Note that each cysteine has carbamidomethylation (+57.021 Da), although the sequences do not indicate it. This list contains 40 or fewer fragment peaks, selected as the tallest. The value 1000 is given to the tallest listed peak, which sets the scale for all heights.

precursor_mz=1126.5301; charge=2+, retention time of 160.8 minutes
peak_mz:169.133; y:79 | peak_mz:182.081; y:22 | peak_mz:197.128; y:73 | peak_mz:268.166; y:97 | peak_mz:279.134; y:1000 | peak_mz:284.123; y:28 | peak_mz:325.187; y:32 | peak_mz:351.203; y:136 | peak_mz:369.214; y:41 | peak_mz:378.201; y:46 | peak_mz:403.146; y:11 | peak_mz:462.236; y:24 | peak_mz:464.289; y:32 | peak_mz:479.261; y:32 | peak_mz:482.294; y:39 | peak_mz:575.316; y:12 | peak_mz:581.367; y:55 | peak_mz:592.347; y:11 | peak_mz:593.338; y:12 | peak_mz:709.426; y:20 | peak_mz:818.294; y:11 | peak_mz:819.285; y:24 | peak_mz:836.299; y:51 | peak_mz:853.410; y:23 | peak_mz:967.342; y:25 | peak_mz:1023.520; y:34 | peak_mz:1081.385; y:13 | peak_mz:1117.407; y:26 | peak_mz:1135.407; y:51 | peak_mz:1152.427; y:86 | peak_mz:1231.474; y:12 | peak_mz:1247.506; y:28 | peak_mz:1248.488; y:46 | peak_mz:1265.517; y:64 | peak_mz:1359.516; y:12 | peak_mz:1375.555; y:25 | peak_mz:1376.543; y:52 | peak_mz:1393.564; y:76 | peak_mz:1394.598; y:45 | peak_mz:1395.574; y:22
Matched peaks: 169.133 -> internal PV-CO, 182.081 -> y1, 197.128 -> internal PV, 268.166 -> internal PVA, 279.134 -> y2, 325.187 -> internal QPV, 369.214 -> internal PVAT, 378.201 -> y3, 403.146 -> b4, 482.294 -> internal PVATL, 581.367 -> internal PVATLV, 818.294 -> b8-H2O, 819.285 -> b8-NH3, 836.299 -> b8, 967.342 -> b9, 1081.385 -> b10, 1135.407 -> b11-NH3, 1152.427 -> b11, 1247.506 -> b12-H2O, 1248.488 -> b12-NH3, 1265.517 -> b12, 1375.555 -> b13-H2O, 1376.543 -> b13-NH3, 1393.564 -> b13
Rank 1: DADTGDNFMNAIQPVATLVPY (0.99)
Modifications: none
Chemical formula: C99H150N24O34S
Precursor error: -0.5 ppm
Share of listed intensity explained: 81%
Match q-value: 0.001
From protein: Purple acid phosphatase (NEMVEDRAFT_v1g208279, A7S863)
Residues: 184-204
Termini: one end was not made by the enzyme
Residues whose order the peaks leave open: D1-T4, G5-F8, P14-L18

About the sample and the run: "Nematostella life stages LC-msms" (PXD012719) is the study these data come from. The sample was prepared from Nematostella vectensis. The proteins underwent trypsin digestion. Instrument: Q Exactive, HCD.